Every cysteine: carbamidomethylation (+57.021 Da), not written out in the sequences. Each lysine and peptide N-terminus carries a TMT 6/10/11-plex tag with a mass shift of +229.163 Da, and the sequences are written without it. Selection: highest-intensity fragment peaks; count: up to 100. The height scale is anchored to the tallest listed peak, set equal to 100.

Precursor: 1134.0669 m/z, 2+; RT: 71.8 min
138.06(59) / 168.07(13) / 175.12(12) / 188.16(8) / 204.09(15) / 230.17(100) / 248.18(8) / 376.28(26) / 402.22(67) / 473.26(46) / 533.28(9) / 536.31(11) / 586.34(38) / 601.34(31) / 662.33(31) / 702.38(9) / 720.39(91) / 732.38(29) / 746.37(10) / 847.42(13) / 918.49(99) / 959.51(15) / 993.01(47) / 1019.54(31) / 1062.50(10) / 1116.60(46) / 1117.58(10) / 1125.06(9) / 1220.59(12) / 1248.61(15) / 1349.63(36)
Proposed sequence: GDAICTASGWTPTPSCK (firm)
Modified residues: only the fixed ones | Formula: C91[13C]8H157N23[15N]2O31S2 | Theoretical neutral mass: 2266.1128 Da | Error: +2.8 ppm | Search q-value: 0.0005 | From protein: Sushi domain-containing protein (CFH, A0ABI7ZF47) | Position in protein: 247-263 | Species: Felis catus | Order taken from the database: G1-D2, A7-G9, P12-T13, P14-S15
Peak annotations:
  230.17 tag ion
  918.49 y6
  720.39 y4
  402.22 b2
  473.26 b3
  586.34 b4
  1349.63 b11
  1019.54 y7
  376.28 y1
  847.42 b6
  536.31 y2
  746.37 b5
  1062.50 b9
  1125.06 prec-H2O++
  702.38 y4-H2O

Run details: organism=Felis catus. Peptides were produced with trypsin as the protease. Spectra were acquired on Q Exactive.